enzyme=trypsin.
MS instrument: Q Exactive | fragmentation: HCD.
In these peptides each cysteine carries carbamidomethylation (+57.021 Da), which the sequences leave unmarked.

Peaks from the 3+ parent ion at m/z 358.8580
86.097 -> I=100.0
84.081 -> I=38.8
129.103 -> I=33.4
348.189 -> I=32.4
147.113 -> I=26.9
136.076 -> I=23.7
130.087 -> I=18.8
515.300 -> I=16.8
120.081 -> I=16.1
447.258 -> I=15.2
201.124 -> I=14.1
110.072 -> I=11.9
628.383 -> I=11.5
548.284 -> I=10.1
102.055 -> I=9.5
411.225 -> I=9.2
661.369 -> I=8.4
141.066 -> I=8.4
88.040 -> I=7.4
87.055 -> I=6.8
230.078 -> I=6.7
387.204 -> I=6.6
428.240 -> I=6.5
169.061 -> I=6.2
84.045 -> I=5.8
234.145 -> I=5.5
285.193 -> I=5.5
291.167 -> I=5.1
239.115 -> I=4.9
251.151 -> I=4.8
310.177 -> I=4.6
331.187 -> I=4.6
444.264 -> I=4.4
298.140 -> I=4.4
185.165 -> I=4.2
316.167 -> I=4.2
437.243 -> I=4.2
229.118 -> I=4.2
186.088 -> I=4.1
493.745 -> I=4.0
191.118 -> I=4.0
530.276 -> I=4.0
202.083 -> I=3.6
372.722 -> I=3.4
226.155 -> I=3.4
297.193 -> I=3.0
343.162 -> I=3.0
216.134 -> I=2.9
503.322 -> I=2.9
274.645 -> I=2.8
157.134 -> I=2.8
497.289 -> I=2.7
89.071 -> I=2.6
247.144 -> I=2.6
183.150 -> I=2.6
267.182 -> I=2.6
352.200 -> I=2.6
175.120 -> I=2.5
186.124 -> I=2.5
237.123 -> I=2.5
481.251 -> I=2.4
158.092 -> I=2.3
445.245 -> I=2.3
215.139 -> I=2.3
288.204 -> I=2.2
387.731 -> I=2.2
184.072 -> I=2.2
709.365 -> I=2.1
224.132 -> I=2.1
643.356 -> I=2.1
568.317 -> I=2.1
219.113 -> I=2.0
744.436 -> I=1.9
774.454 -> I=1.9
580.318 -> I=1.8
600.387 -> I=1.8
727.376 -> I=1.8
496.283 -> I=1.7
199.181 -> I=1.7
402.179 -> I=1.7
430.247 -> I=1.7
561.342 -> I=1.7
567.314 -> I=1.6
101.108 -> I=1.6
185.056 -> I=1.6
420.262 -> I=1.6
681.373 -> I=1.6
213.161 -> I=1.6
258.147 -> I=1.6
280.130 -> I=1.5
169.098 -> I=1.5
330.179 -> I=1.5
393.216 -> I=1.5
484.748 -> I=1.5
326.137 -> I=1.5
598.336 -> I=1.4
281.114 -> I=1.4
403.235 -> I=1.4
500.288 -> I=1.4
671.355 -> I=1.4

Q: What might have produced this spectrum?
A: ANDLLHTYK (confident, 99%)

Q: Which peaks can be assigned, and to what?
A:
ion	m/z
Imm-K-NH3	84.081
Imm-L/I	86.097
Imm-N	87.055
Imm-D	88.040
Imm-K	101.108
Imm-H	110.072
y_1-H2O	129.103
y_1-NH3	130.087
Imm-Y	136.076
y_1	147.113
a_2	158.092
b_2-NH3	169.061
b_2	186.088
y_4^2	274.645
y_2	310.177
y_5^2	331.187
int(NDL)	343.162
int(LHT)	352.200
y_6^2	387.731
y_3-H2O	393.216
int(HTY)	402.179
y_3	411.225
y_7^2	445.245
y_4-H2O	530.276
y_4	548.284
y_5-H2O	643.356
y_5	661.369
y_6	774.454
Further peaks fit a co-eluting peptide: KPFAAIVGGSK [z=3] - b_2 226.155, y_2 234.145, y_3 291.167, y_4 348.189, b_4 444.264, y_5 447.258, b_5 515.300, b_6 628.383